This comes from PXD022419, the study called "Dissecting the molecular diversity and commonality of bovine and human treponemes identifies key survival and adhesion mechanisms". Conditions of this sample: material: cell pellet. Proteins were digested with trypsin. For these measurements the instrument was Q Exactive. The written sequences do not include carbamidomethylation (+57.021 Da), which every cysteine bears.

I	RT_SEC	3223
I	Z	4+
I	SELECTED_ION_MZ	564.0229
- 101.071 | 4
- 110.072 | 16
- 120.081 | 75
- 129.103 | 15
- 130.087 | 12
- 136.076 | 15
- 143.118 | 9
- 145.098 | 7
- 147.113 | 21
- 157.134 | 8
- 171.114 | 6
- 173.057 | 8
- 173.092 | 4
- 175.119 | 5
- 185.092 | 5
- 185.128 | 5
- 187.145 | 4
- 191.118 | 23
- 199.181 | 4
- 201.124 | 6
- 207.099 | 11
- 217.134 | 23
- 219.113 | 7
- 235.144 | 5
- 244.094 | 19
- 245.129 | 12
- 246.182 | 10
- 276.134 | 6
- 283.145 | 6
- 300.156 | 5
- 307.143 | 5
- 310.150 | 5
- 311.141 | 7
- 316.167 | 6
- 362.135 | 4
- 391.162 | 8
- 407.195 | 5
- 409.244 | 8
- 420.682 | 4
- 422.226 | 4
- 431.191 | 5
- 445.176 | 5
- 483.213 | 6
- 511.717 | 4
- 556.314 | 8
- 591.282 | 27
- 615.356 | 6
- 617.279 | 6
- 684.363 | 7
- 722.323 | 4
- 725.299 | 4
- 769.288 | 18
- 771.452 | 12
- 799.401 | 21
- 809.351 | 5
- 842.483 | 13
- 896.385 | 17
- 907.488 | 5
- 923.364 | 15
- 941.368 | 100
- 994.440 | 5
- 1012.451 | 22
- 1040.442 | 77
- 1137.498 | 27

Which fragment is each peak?
147.113 y1+ +K
246.182 y2+ +V
409.244 y3+ +Y
556.314 y4+ +F
684.363 y6+ +GA
799.401 y7+ +D
173.092 b2+ +TA
310.150 b3+ +H
725.299 b6+ +DYH
941.368 b8+ +TD
1040.442 b9+ +V
1137.498 b10+ +P
129.103 y1-H2O+
130.087 y1-NH3+
923.364 b8-H2O+
511.717 b9-H2O++
145.098 a2+
1012.451 a9+
143.118 internal-AV-CO
171.114 internal-AV
173.057 internal-DG
191.118 internal-FA-CO
217.134 internal-PF-CO
219.113 internal-FA
244.094 internal-DGA
245.129 internal-PF
276.134 internal-GAF
283.145 internal-FY-CO
311.141 internal-FY
316.167 internal-PFA
391.162 internal-DGAF
110.072 immonium H
120.081 immonium F
136.076 immonium Y

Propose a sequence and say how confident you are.
TAHDYHTDVPFAVDGAFYVK, probability 0.99

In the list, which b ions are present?
b2, b3, b6, b8, b9 and b10.